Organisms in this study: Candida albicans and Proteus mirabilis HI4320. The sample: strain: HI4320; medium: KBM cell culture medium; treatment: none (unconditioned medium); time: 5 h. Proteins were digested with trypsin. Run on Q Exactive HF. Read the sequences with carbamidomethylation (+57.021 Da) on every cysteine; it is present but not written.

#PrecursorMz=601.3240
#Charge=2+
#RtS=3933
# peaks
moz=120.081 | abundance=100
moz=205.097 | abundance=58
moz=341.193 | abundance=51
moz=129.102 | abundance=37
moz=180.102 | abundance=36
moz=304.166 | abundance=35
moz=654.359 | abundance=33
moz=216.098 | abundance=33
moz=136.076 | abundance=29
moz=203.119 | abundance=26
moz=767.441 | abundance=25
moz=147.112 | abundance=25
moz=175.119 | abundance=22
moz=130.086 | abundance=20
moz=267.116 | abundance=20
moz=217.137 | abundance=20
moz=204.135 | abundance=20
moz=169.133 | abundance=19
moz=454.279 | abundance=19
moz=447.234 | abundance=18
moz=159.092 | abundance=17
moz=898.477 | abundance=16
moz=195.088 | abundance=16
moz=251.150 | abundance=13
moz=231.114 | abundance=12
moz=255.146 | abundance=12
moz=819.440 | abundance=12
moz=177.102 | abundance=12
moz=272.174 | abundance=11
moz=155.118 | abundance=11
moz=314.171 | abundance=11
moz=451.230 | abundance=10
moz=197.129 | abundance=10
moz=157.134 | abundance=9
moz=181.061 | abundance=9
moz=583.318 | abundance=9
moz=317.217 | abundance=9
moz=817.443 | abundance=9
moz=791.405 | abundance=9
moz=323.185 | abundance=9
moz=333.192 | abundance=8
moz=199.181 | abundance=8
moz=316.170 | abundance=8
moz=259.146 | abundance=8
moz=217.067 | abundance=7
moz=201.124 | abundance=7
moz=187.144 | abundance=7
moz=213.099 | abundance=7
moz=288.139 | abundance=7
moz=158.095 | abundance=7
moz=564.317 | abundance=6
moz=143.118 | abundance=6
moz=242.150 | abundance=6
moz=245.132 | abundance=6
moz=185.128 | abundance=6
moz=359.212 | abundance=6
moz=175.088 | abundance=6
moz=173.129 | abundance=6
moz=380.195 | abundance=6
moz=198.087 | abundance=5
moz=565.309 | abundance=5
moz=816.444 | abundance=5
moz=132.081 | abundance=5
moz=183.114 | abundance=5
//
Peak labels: 147.112 (y1 +K), 204.135 (y2 +G), 341.193 (y3 +H), 454.279 (y4 +L), 583.318 (y5 +E), 654.359 (y6 +A), 767.441 (y7 +L), 898.477 (y8 +M), 205.097 (b2 +FG), 304.166 (b3 +V), 129.102 (y1-18), 130.086 (y1-17), 323.185 (y3-18), 565.309 (y5-18), 177.102 (a2), 157.134 (int(LA-28)), 185.128 (int(LA)), 195.088 (int(HG)), 217.137 (int(ML-28)), 231.114 (int(VM)), 245.132 (int(ML)), 251.150 (int(LH)), 288.139 (int(GVM)), 314.171 (int(LAE)), 316.170 (int(MLA)), 380.195 (int(ELH)), 451.230 (int(AELH)), 120.081 (F immonium)
Interpretation: FGVMLAELHGK
Probability: 99%
Close rivals: none in contention
Modifications: none; Formula: C55H88N14O14S; Calculated mass: 1200.6325 Da; Precursor error: +0.8 ppm; Intensity explained: 58%; Cleavages seen: 9 of 10; Protein match: D-methionine ABC transporter, ATP-binding protein (metN, B4F244); Stretches of unproven order: F1-G2